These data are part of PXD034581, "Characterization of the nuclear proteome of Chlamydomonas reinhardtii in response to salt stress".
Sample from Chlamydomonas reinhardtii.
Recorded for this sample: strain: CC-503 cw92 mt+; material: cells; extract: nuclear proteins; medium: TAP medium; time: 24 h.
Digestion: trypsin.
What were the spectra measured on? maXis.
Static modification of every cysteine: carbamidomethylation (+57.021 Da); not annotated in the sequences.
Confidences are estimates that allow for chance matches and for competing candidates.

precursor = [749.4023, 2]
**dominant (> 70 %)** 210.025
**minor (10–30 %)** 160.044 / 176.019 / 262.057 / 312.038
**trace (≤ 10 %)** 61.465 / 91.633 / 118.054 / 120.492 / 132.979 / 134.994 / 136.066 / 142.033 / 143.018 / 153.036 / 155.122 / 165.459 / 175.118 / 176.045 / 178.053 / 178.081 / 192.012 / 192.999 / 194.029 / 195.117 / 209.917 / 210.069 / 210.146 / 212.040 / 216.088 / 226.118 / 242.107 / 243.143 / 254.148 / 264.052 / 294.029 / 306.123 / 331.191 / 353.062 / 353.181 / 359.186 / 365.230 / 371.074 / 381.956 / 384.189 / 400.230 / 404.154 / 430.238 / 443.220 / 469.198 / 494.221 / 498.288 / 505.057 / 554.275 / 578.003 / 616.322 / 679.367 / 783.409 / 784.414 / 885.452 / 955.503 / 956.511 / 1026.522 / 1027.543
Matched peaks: 175.118 y1+; 400.230 y4+; 783.409 y9+; 955.503 y11+; 1026.522 y12+; 1027.543 b12+; 254.148 b3-H2O+
Peptide candidates:
1) ISATVAATPASGAPAGR (prob. 90%)
Calculated mass: 1496.7947 Da
Precursor error: -3.1 ppm
From protein: S1 motif domain-containing protein (CHLRE_10g428750v5, A0A2K3D9Q2)
Protein's organism: Chlamydomonas reinhardtii